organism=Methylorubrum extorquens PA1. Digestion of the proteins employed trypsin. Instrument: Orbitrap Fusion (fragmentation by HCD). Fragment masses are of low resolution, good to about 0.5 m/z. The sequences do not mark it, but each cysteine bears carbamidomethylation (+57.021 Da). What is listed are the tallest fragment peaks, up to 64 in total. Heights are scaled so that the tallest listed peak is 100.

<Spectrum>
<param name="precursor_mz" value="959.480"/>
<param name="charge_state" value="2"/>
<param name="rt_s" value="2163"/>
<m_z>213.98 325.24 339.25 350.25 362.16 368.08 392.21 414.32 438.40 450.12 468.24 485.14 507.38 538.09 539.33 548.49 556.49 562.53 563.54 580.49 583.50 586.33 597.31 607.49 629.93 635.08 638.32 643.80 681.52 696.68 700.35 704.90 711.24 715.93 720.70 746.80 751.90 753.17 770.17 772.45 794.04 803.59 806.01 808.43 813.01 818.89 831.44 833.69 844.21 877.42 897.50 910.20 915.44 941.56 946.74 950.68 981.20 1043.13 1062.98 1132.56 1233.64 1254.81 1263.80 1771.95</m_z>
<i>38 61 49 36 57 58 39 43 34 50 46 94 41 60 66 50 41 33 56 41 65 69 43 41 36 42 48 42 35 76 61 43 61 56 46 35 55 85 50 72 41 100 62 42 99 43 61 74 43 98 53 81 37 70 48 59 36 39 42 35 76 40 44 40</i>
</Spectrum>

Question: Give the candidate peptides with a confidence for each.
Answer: VNVTAAETADDASRAEAVK
P(correct): 99%
Next best: nothing close

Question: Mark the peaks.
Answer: 831.44: y8 | 946.74: y9 | 1132.56: y11 | 1233.64: y12 | 753.17: y15^2 | 803.59: y16^2 | 910.20: y18^2 | 213.98: b2 | 414.32: b4 | 485.14: b5 | 1771.95: b18 | 468.24: b5-17 | 539.33: b6-17 | 950.68: precursor-18^2

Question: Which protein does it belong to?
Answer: Methylenetetrahydrofolate dehydrogenase (mtdA, A0A1P8QVR4), residues 170 to 188 (other genes whose proteins hold it: 1).

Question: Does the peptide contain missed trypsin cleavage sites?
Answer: The enzyme failed to cut after R14, giving a count of 1.